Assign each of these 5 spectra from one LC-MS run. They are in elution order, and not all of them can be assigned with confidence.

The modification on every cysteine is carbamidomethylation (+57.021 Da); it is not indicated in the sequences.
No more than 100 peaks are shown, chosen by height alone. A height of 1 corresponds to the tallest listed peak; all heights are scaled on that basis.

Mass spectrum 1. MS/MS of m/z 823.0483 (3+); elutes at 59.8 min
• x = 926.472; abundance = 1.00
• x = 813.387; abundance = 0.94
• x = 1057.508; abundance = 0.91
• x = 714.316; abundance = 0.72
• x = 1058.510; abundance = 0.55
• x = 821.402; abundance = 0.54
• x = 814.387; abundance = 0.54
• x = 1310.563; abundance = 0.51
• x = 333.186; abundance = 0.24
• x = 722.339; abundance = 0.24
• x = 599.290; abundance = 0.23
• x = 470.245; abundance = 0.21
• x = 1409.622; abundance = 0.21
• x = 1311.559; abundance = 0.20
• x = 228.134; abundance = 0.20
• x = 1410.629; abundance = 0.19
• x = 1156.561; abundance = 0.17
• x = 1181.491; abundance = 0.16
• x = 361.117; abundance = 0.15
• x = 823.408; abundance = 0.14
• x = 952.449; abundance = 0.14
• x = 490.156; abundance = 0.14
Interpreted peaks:
- y3, 333.186
- y4, 470.245
- y5, 599.290
- y6, 714.316
- y7, 813.387
- y8, 926.472
- y9, 1057.508
- y10, 1156.561
- b6, 722.339
- b7, 821.402
- b8, 952.449
- b10, 1181.491
- b11, 1310.563
- b12, 1409.622
- int(MND), 361.117
- int(MNDE), 490.156
- y7 iso1, 814.387
- y9 iso1, 1058.510
- b11 iso1, 1311.559
- b12 iso1, 1410.629
Top candidate: KDTDYVVMNDEVMIVDEHTGR as its M+1 isotope (prob. 99%)

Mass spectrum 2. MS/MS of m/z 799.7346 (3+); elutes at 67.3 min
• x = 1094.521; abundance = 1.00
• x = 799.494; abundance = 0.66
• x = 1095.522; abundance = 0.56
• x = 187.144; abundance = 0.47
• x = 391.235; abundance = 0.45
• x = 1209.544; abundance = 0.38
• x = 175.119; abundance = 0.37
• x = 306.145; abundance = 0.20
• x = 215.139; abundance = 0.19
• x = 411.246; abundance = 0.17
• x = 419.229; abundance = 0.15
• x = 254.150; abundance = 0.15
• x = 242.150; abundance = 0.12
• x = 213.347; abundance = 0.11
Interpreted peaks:
- y1, 175.119
- y3, 411.246
- y9, 1094.521
- y10, 1209.544
- b2, 215.139
- b4, 419.229
- b3-H2O, 254.150
- a2, 187.144
- a4, 391.235
- int(IQ), 242.150
- int(TGF), 306.145
- y9 iso1, 1095.522
Top candidate: ITGFIQAANSALDPAEQEEHVR as its M+1 isotope (prob. 85%)

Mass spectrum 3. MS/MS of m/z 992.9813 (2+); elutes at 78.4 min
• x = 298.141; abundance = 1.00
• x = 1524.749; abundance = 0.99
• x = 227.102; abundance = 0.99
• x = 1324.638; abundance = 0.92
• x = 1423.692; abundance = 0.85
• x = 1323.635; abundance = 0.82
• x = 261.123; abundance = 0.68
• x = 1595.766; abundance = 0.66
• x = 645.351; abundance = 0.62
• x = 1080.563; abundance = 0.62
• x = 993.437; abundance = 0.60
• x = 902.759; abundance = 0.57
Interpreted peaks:
- y5, 645.351
- y11, 1323.635
- b2, 261.123
- int(PEA), 298.141
- y11 iso1, 1324.638
Top candidate: YPEATVEDSYAIQGVWR as its M+1 isotope (prob. 40%); YPEATVEDSYAIQ[Deamidated]GVWR (prob. 20%)
A deamidated peptide is hard to tell from a heavier isotope of the unmodified one.

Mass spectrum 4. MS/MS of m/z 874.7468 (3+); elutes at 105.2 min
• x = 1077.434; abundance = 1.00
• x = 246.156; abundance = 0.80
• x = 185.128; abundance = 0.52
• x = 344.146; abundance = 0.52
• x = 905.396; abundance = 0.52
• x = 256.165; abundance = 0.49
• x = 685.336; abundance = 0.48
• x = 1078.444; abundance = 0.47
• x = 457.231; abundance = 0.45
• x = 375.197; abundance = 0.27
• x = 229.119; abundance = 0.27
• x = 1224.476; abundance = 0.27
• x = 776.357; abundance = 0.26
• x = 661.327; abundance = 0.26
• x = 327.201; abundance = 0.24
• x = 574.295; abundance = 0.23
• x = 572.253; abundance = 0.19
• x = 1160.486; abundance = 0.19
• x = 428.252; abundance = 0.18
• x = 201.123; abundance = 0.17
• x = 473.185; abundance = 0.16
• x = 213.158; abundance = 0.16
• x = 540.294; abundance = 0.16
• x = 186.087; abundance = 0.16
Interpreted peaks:
- y2, 246.156
- y3, 375.197
- y5, 574.295
- y6, 661.327
- y7, 776.357
- y8, 905.396
- y10, 1077.434
- y11, 1224.476
- b2, 229.119
- b3, 344.146
- b4, 457.231
- b6, 685.336
- y11-CH4SO, 1160.486
- a2, 201.123
- int(LA), 185.128
- int(AN), 186.087
- int(VL), 213.158
- int(DDLE), 473.185
- y10 iso1, 1078.444
Top candidate: LDDLEVLIGLANEM[Oxidation]GDEDSAQEAR as its M+3 isotope (prob. 98%)

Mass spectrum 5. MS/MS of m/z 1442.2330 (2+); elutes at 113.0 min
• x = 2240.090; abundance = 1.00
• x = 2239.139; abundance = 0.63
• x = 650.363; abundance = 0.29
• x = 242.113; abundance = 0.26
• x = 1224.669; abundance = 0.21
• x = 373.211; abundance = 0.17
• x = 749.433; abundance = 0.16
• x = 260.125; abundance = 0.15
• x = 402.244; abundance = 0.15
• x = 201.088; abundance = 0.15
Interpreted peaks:
- y3, 402.244
- y5, 650.363
- y6, 749.433
- y10, 1224.669
- y20, 2239.139
- b3, 260.125
- b4, 373.211
- b3-H2O, 242.113
- int(AE), 201.088
Top candidate: STAIAEAPADTTEETGIQSFIVTFNIR as its M+1 isotope (prob. 90%)

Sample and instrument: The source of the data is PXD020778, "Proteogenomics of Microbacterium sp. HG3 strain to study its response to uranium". Sample source (organism): Microbacterium sp. Experimental condition: strain: HG3. Digestion enzyme: trypsin. The mass spectrometer was Q Exactive HF.